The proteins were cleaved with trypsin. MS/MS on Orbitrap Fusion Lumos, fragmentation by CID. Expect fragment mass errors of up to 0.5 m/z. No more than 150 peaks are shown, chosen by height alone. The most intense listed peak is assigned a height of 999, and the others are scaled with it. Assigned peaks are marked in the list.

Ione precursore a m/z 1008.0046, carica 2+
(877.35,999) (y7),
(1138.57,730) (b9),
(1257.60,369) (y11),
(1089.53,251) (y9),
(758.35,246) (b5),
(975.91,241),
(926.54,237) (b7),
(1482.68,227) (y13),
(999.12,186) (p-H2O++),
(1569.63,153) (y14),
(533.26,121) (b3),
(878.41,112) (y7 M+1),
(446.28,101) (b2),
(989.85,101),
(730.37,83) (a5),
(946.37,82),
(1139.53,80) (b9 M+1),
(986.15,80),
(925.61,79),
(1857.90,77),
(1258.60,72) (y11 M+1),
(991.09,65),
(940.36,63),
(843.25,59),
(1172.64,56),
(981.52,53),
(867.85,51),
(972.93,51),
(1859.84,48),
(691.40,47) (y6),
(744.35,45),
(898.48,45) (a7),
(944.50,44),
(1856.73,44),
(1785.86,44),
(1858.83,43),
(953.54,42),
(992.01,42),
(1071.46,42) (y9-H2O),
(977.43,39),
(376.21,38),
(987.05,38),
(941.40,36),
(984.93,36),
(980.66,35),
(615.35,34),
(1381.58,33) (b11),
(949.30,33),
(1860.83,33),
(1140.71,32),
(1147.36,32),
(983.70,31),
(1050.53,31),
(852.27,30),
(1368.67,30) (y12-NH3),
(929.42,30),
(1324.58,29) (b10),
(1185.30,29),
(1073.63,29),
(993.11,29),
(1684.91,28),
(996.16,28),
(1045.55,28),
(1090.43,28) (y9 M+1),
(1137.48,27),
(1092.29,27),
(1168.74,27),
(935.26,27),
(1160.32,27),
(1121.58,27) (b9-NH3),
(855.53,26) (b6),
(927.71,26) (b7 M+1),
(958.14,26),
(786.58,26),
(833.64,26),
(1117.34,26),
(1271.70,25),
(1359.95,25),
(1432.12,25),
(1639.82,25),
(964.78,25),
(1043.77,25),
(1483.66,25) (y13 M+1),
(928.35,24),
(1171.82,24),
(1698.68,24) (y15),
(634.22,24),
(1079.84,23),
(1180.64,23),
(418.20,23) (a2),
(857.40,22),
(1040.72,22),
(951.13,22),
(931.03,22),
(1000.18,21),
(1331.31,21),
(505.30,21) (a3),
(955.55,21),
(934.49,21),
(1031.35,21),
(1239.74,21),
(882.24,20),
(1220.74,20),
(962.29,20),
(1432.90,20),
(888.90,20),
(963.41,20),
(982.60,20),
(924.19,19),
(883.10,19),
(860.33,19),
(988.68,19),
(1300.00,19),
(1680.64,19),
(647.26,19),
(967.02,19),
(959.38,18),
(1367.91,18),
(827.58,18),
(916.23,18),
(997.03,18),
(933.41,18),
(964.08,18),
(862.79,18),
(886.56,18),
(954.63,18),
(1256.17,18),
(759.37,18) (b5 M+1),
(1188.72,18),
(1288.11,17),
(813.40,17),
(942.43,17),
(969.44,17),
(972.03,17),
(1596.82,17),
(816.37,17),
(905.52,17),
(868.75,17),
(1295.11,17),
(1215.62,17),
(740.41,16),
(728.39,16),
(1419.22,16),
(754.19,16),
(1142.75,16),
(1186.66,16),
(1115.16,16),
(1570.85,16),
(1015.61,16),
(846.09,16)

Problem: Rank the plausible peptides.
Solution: [TMT6plex]-SESPQPAPDWGSQRPF 99%